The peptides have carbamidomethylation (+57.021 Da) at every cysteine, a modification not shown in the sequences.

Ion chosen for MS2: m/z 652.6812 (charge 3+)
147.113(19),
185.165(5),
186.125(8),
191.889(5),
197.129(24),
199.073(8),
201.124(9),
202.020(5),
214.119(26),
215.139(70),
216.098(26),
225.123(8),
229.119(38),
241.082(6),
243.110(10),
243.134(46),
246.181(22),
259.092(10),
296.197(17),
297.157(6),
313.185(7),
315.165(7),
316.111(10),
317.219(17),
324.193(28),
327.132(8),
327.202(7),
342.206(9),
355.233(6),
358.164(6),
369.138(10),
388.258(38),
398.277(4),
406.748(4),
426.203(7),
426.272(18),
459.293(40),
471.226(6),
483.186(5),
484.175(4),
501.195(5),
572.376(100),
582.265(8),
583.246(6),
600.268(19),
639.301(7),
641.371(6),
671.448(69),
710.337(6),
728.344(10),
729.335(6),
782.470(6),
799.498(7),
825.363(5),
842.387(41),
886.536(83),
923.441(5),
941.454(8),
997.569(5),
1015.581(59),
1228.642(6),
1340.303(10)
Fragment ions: 572.376 = y6, 886.536 = y9, 215.139 = a2, 671.448 = y7, 1015.581 = y10, 243.134 = b2, 842.387 = b8, 459.293 = y5, 229.119 = int VE, 388.258 = y4, 324.193 = b3-H2O, 214.119 = int NV, 216.098 = int SQ, 246.181 = y2, 147.113 = y1, 317.219 = y3, 728.344 = b7, 259.092 = int EE, 243.110 = int GAN, 316.111 = int EEG, 201.124 = int VE-CO, 342.206 = b3, 941.454 = b9, 225.123 = b2-H2O, 186.125 = int NV-CO, 327.202 = int LAAA, 315.165 = int SQV, 639.301 = b6-H2O, 313.185 = int AAAV, 799.498 = y8, 297.157 = int SQV-H2O, 641.371 = y13-H2O^2+, 241.082 = int EE-H2O, 782.470 = y8-NH3, 355.233 = int VLAA, 710.337 = b7-H2O, 358.164 = int VEE, 923.441 = b9-H2O, 825.363 = b8-NH3, 997.569 = y10-H2O
First choice: ELVEEGANVESQVLAAAVK, probability 99%
Modifications: none | Formula: C84H142N22O31 | Calculated monoisotopic mass: 1955.0211 Da | Error: +0.3 ppm | Matched intensity: 82% | Bond coverage: 14 of 18 | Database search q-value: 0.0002 | Protein's organism: Verticillium dahliae | Residues whose order the peaks leave open: E1-L2, E4-A7

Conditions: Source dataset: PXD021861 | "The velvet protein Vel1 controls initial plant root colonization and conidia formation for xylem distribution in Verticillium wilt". The sample originates from Verticillium dahliae JR2. The proteins were cleaved with trypsin. Spectra were acquired on Q Exactive HF. Note that fragments of known charge are reported as if singly charged.